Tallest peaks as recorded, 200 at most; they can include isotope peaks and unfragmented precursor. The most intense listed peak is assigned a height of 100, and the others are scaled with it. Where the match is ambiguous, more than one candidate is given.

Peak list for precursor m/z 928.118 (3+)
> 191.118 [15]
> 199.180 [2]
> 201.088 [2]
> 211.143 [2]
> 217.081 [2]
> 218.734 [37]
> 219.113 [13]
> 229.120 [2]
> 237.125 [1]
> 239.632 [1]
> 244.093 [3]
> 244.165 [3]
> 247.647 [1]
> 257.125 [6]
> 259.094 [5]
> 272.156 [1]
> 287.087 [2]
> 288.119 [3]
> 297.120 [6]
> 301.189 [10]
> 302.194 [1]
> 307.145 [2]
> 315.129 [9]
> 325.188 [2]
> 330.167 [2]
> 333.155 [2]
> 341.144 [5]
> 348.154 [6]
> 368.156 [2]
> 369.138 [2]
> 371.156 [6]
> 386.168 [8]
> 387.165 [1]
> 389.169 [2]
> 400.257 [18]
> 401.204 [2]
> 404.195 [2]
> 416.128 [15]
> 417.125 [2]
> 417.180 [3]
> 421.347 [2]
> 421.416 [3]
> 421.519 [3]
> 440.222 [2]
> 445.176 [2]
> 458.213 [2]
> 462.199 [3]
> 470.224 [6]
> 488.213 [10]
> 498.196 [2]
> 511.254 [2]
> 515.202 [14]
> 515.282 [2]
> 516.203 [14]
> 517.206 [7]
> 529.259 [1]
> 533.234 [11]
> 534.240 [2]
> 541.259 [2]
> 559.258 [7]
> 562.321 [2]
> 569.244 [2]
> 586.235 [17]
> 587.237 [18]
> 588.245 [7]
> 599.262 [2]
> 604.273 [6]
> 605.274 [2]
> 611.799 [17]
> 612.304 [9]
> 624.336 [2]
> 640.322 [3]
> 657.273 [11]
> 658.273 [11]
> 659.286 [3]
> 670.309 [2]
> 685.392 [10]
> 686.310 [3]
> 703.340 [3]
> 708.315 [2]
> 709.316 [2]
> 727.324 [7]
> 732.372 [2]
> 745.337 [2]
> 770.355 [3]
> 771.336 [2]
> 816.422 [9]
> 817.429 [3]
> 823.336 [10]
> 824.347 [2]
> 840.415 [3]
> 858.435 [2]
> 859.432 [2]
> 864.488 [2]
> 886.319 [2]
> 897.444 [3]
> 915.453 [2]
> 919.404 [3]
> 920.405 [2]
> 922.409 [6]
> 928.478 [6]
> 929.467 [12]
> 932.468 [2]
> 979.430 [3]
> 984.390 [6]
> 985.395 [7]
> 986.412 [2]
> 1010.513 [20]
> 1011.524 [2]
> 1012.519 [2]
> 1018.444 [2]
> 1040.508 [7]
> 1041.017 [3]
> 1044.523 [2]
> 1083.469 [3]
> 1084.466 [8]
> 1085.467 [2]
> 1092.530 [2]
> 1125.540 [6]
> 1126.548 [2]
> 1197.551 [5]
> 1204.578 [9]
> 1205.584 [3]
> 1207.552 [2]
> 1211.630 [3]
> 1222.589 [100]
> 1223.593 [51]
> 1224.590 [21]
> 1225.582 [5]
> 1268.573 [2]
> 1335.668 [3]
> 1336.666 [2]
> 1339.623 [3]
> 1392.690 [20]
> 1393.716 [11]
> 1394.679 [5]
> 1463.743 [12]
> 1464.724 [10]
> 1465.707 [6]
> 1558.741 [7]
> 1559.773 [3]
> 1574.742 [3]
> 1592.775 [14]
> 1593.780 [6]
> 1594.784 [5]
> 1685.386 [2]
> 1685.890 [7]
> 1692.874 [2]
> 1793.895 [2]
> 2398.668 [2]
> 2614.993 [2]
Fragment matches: y2 +PK (244.165) | y3 +G (301.189) | y4 +V (400.257) | y5 +D (515.282) | y7 +GL (685.392) | y8 +M (816.422) | y10 +GH (1010.513) | y11 +D (1125.540) | y12 +P (1222.589) | y12++ (611.799) | y13 +I (1335.668) | y14 +G (1392.690) | y15 +A (1463.743) | y15++ (732.372) | y16 +E (1592.775) | y19++ +ATV (932.468) | y21++ +SE (1040.508) | b2 +FA (219.113) | b3 +E (348.154) | b4 +N (462.199) | b5 +A (533.234) | b6 +A (604.273) | b7 +V (703.340) | b9 +SE (919.404) | y12-H2O (1204.578) | y16-H2O (1574.742) | b4-NH3 (445.176) | b6-NH3 (587.237) | b7-NH3 (686.310) | a2 (191.118) | internal AE (201.088) | internal IP (211.143) | internal SE (217.081) | internal VE (229.120) | internal EN (244.093) | internal NAA (257.125) | internal SEA (288.119) | internal AEN-H2O (297.120) | internal AEN (315.129) | internal TVE (330.167) | internal AENA (386.168) | internal SEAT (389.169) | internal EATV (401.204) | internal MGLD (417.180) | y3 isotope (302.194) | b5 isotope (534.240) | b6-NH3 isotope (588.245) | b6 isotope (605.274) | y12++ isotope (612.304) | y8 isotope (817.429) | b9 isotope (920.405) | y10 isotope (1011.524) | y10 2nd isotope (1012.519) | y21++ isotope (1041.017) | y11 isotope (1126.548) | y12-H2O isotope (1205.584) | y12 isotope (1223.593) | y12 2nd isotope (1224.590) | y13 isotope (1336.666) | y16 isotope (1593.780) | y16 2nd isotope (1594.784)
Proposed peptides:
1. FAENAAVSEATVEAGIPDGHMGLDVGPK - 0.99
Monoisotopic mass: 2781.3280 Da
Intensity explained: 56%
Bond coverage: 20 of 27
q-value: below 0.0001
Protein match: Phosphoglycerate kinase (Pgk, Q01604)
Location: 290-317
Organism: Drosophila melanogaster
Observed mass: 2781.332 Da
Order taken from the database: F1-A2, S8-E9, A10-V12, G19-H20, G22-L23, P27-K28

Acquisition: Source species: Drosophila melanogaster. The peptides result from digestion with trypsin. Instrument: Q Exactive HF; fragmentation: HCD.